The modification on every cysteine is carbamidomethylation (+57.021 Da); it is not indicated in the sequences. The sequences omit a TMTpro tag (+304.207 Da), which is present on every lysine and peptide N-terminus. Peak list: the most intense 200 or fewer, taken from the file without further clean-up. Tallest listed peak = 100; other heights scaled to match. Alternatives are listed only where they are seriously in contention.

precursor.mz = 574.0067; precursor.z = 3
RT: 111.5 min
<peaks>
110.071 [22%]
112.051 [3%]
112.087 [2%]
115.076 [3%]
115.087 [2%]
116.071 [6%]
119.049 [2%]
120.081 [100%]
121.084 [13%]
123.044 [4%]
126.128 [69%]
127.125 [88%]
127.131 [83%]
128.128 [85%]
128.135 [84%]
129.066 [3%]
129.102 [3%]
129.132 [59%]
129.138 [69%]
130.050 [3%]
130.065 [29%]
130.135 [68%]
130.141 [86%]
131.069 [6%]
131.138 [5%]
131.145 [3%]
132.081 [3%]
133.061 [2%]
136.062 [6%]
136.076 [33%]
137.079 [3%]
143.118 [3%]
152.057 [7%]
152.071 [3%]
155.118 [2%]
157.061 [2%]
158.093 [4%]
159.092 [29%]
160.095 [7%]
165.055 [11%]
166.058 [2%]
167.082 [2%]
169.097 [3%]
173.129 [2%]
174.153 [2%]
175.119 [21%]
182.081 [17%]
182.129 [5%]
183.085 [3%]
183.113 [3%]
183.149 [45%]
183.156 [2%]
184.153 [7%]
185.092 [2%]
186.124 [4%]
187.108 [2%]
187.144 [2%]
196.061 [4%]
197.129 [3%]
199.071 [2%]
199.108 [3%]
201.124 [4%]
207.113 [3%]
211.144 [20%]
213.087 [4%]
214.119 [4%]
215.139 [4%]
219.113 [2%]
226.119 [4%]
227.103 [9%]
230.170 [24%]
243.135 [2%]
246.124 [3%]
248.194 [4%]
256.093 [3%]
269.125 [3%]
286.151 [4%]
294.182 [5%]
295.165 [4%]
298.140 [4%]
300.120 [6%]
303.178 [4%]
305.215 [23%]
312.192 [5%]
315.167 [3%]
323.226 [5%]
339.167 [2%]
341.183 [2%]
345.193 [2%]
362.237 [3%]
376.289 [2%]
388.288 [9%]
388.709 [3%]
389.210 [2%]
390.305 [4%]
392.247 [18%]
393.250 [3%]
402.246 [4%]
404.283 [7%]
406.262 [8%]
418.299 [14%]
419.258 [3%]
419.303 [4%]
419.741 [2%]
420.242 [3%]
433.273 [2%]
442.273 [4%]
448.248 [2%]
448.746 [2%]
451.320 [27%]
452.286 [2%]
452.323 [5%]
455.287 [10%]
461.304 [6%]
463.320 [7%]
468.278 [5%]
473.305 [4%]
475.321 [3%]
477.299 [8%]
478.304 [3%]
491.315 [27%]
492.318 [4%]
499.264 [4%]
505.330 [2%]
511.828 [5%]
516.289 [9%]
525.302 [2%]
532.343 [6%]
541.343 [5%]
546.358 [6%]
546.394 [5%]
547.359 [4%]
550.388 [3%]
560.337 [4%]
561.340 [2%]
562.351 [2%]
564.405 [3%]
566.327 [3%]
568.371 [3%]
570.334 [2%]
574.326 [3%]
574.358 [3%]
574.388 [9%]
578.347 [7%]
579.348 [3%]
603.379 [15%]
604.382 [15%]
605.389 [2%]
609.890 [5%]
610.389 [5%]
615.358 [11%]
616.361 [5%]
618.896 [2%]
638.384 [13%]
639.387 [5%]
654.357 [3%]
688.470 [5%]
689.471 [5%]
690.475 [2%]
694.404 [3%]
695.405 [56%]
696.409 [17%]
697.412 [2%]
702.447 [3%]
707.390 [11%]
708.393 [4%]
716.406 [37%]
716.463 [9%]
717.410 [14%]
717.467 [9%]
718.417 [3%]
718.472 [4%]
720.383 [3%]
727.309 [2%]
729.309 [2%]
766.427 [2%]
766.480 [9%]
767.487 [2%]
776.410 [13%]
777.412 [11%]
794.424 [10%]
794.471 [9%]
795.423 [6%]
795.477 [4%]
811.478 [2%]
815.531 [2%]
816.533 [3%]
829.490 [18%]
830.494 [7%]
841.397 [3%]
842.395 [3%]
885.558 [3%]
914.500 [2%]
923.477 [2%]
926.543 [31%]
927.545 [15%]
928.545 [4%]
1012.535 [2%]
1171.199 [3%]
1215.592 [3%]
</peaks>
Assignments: 175.119 = y1 +R | 303.178 = y2 +Q | 402.246 = y3 +V | 516.289 = y4 +N | 615.358 = y5 +V | 716.406 = y6 +T | 829.490 = y7 +L | 926.543 = y8 +P | 392.247 = b1 +S | 491.315 = b2 +V | 638.384 = b3 +F | 695.405 = b4 +G | 794.471 = b5 +V | 158.093 = y1-NH3 | 286.151 = y2-NH3 | 499.264 = y4-NH3 | 811.478 = y7-H2O | 473.305 = b2-H2O | 463.320 = a2 | 766.480 = a5 | 294.182 = int PLT-H2O | 312.192 = int PLT | 315.167 = int TVN | 525.302 = int PLTVN | 112.087 = imm(R-NH3) | 120.081 = imm(F) | 305.215 = whole tag | 126.128 = tag reporter | 127.125 = tag reporter | 127.131 = tag reporter | 128.128 = tag reporter | 128.135 = tag reporter | 129.132 = tag reporter | 129.138 = tag reporter | 130.135 = tag reporter | 130.141 = tag reporter | 131.138 = tag reporter | 131.145 = tag reporter | 121.084 = imm(F) isotope | 393.250 = b1 isotope | 492.318 = b2 isotope | 616.361 = y5 isotope | 639.387 = b3 isotope | 696.409 = b4 isotope | 697.412 = b4 2nd isotope | 717.410 = y6 isotope | 718.417 = y6 2nd isotope | 767.487 = a5 isotope | 795.477 = b5 isotope | 830.494 = y7 isotope | 927.545 = y8 isotope | 928.545 = y8 2nd isotope
Candidate: SVFGVPLTVNVQR
Assignment confidence: very high
Mods: only the fixed ones; Formula: C72[13C]7H131N19[15N]2O21; Theoretical neutral mass: 1719.0004 Da; Mass error: -1.2 ppm; Intensity explained: 60%; Protein: Rho GTPase-activating protein 7 (DLC1, Q96QB1); Organism: Homo sapiens; Measured neutral mass: 1718.998 Da; Residues whose order the peaks leave open: none

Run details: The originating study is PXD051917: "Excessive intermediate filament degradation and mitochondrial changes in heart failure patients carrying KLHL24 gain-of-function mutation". Sampled organism(s): Homo sapiens. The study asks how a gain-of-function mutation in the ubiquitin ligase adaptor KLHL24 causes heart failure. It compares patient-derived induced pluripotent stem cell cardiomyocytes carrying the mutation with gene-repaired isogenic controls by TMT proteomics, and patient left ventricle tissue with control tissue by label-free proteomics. Digestion of the proteins employed trypsin. Data were collected with HCD fragmentation on Orbitrap Exploris 480.